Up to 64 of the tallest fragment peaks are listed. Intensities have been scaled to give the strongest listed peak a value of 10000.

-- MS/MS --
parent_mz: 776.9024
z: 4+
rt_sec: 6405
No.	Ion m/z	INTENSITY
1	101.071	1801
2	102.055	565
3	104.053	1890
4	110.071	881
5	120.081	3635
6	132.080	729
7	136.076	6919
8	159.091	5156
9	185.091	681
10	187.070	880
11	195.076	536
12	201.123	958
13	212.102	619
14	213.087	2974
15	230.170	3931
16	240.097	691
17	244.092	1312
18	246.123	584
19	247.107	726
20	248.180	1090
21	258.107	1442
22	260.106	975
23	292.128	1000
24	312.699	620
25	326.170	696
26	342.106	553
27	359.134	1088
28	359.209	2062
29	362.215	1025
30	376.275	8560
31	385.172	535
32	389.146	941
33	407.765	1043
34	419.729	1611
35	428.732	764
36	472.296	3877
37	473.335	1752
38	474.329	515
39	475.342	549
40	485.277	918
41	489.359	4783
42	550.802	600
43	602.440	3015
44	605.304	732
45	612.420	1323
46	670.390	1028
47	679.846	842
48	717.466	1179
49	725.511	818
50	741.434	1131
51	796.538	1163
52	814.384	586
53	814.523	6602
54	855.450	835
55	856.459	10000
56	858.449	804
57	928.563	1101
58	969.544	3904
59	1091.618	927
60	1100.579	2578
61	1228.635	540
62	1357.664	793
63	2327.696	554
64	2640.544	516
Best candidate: (+229.16)-ELPTADLMQEWGDAVQYNPDIIK(+229.16)
How sure: 99%
Mods: a TMT 6/10/11-plex tag on the N-terminus and a TMT 6/10/11-plex tag on K23; Molecular formula: C134[13C]8H220N30[15N]2O43S; Monoisotopic mass: 3103.5942 Da; Cleavages seen: 16 of 22; Measured neutral mass: 3103.580 Da; Residues the ladder does not order: P3-T4, W11-Q16
Ions assigned:
* 101.071 = Q immonium
* 102.055 = E immonium
* 104.053 = M immonium
* 136.076 = Y immonium
* 159.091 = W immonium
* 185.091 = int. PD-CO
* 187.070 = int. AD
* 212.102 = int. NP
* 213.087 = int. PD
* 230.170 = intact tag
* 240.097 = int. QE-H2O
* 244.092 = int. GDA
* 258.107 = int. QE
* 260.106 = int. MQ
* 292.128 = int. QY
* 326.170 = int. PDI
* 359.134 = int. WGD
* 359.209 = b1
* 376.275 = y1
* 385.172 = int. PTAD
* 389.146 = int. MQE
* 407.765 = y5++
* 472.296 = b2
* 489.359 = y2
* 602.440 = y3
* 670.390 = b4
* 717.466 = y4
* 741.434 = b5
* 814.523 = y5
* 856.459 = b6
* 928.563 = y6
* 969.544 = b7
* 1091.618 = y7
* 1100.579 = b8
* 1228.635 = b9
* 1357.664 = b10

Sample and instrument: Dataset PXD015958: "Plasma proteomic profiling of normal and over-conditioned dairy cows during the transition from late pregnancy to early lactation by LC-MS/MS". The sample was taken from Bos taurus. The study asks how the plasma proteome of dairy cows changes during the transition from late pregnancy to early lactation, and whether it differs between over-conditioned (high body condition score) and normal cows. Plasma from 5 cows per group at days -49, +7 and +21 relative to calving was measured by TMT 10plex quantitative proteomics, with a pooled internal standard in each plex. The sample: strain: Holstein; material: blood plasma. The peptides come from proteins digested with trypsin. The instrument in this experiment was Q Exactive Plus.